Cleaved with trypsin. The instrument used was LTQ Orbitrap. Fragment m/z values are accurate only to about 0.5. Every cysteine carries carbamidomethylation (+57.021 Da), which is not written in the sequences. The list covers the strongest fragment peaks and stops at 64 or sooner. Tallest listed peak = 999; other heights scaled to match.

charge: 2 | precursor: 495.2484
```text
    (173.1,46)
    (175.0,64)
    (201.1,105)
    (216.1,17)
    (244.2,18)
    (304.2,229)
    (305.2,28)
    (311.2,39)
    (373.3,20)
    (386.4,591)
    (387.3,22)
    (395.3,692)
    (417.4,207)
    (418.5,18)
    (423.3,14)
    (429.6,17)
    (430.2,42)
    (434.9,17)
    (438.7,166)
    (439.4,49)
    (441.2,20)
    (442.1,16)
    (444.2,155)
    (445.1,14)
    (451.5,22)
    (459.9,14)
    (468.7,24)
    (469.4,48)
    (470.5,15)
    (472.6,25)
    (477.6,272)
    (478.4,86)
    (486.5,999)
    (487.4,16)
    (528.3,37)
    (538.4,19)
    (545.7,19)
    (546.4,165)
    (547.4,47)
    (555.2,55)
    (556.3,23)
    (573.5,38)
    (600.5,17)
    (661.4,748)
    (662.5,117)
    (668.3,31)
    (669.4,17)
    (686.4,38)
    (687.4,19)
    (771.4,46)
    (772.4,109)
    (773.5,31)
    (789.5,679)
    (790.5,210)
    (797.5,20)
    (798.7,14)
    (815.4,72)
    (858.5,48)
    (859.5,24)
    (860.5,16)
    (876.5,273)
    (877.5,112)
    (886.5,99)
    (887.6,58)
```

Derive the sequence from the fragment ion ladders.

Charge 2+ and m/z 495.2484 put the neutral mass of the precursor at 988.482 Da.

y series, C-terminal residue first, counted from water plus a proton (19.018):
y1 175.0: +156.0 = R
y2 304.2: +129.2 = E
y3 417.4: +113.2 = L/I
y4 546.4: +129.0 = E
y5 661.4: +115.0 = D
y6 789.5: +128.1 = K/Q
y7 876.5: +87.0 = S
MH+ exceeds the last y ion by 113.0, corresponding to L/I

Reading from the N-terminal end, the b series starts at a proton (1.007):
b2 201.1: +200.1 = possibly A + E, or L/I + S, or T + V
b4 444.2: +243.1 = possibly D + K/Q, or E + N, or G + W, or R + S
b5 573.5: +129.3 = E
b6 686.4: +112.9 = L/I
b7 815.4: +129.0 = E
Gap between the last b ion and the whole peptide (MH+, less water): 156.1 = R

So the match is LSQDEIER, and its mass works out to 988.483 Da. The masses do not tell L from I or K from Q, so that choice is not read from the ladders.

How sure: 0.99
Explained peaks:
ion	m/z
y1	175.0
y2	304.2
y3	417.4
y4	546.4
y5	661.4
y6	789.5
y6^2	395.3
y7	876.5
y7^2	438.7
b2	201.1
b4	444.2
b5	573.5
b6	686.4
b7	815.4
y4-H2O	528.3
y6-H2O	771.4
y6-NH3	772.4
y6-H2O^2	386.4
y7-H2O	858.5
b3-H2O	311.2
b5-H2O	555.2
b6-H2O	668.3
a2	173.1
precursor-H2O^2	486.5
y3+i	418.5
b4+i	445.1
y4+i	547.4
y5+i	662.5
b6+i	687.4
y6-NH3+i	773.5
y6+i	790.5
y7+i	877.5